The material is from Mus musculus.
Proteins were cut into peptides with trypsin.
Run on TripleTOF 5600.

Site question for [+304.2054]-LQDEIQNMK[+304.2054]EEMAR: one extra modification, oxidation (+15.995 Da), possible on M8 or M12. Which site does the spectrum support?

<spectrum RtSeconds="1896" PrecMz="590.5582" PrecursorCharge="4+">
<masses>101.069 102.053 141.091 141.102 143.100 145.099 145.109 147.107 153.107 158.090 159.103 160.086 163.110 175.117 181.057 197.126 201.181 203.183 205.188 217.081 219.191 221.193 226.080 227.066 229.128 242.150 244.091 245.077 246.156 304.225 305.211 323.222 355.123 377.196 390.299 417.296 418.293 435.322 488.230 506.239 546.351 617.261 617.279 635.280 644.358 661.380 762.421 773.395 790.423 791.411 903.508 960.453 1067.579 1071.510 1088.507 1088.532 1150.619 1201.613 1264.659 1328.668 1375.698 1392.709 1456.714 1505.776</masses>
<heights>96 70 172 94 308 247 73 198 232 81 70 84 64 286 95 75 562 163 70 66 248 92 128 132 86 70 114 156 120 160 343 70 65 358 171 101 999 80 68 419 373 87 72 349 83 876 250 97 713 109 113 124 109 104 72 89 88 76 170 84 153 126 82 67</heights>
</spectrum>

What is seen for y3 at 377.196, y4 at 506.239 and y5 at 635.280 fits M8 and does not fit M12. With the modification at M8, the peptide reads [+304.2054]-LQDEIQNM[+15.9949]K[+304.2054]EEMAR.

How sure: 99%
Peak assignments: 418.293 = b1; 661.380 = b3; 790.423 = b4; 506.239 = y4; 546.351 = b2; 377.196 = y3; 635.280 = y5; 305.211 = intact tag; 175.117 = y1; 390.299 = a1; 1264.659 = y8-CH4SO; 245.077 = internal DE; 227.066 = internal DE-H2O; 1392.709 = y9-CH4SO; 246.156 = y2; 244.091 = internal QD; 903.508 = b5; 1067.579 = y6; 773.395 = b4-NH3; 1150.619 = y7-CH4SO; 229.128 = y2-NH3; 1328.668 = y8; 644.358 = b3-NH3; 1456.714 = y9; 158.090 = y1-NH3; 102.053 = immonium E; 242.150 = internal IQ; 488.230 = y4-H2O; 217.081 = internal DE-CO